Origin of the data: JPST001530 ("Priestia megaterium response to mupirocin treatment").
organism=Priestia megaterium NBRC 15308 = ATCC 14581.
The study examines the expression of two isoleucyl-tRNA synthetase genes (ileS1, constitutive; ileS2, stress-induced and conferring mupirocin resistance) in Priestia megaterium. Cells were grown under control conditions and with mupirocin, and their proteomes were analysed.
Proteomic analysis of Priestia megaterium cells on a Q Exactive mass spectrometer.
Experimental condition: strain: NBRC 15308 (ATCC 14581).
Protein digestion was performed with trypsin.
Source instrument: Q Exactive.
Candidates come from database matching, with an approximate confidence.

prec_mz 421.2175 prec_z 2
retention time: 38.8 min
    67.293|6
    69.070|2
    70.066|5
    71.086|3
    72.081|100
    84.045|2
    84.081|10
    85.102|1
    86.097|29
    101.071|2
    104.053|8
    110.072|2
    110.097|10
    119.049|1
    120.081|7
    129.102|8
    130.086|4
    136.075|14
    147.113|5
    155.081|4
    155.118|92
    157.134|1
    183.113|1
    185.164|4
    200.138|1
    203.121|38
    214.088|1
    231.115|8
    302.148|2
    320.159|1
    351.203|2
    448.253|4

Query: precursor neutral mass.
840.420 Da, the result of (m/z minus 1.00728) times 2.

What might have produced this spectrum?
VMYPGFK (very likely, 95%)

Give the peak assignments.
70.066 is immonium P; 72.081 is immonium V; 84.081 is immonium K-NH3; 104.053 is immonium M; 120.081 is immonium F; 129.102 is y1-H2O; 130.086 is y1-NH3; 136.075 is immonium Y; 147.113 is y1; 155.081 is PG internal; 203.121 is a2; 231.115 is b2; 302.148 is PGF internal; 351.203 is y3; 448.253 is y4

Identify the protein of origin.
Peptidase M20/M25/M40 family protein (BG04_1342, A0A0B6ASG8), residues 285 to 291.

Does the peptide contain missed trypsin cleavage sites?
Zero.

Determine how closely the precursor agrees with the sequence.
By calculation the m/z is 421.2175, which means an error of +0.1 ppm.

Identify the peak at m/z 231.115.
mz=231.115; ion=b2; description=the first 2 residues (VM), charge 1+